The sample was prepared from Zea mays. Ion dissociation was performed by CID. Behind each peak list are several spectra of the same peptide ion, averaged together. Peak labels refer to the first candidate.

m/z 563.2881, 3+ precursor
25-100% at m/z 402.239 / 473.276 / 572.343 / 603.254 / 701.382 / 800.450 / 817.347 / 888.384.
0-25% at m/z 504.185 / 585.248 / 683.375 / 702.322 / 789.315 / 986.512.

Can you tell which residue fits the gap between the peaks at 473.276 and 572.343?
Observed difference: 99.067. Matching residue: valine (V). Residue mass: 99.068.

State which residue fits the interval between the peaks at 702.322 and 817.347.
The spacing comes out at 115.025. That corresponds to aspartate (D), residue mass 115.027.

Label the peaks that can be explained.
402.239 = y3 +LNR, 473.276 = y4 +A, 572.343 = y5 +V, 701.382 = y6 +E, 800.450 = y7 +V, 986.512 = y9 +DA, 603.254 = b6, 702.322 = b7 +V, 817.347 = b8 +D, 888.384 = b9 +A, 683.375 = y6-18, 585.248 = b6-18

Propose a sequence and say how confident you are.
#1 VTESDAVDAVEVALNR	secure

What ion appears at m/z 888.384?
The peak at m/z 888.384 is the ion b9, which here means the first 9 residues (VTESDAVDA), charge 1+.

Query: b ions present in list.
b6, b7, b8 and b9.

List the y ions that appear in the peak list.
y3, y4, y5, y6, y7 and y9.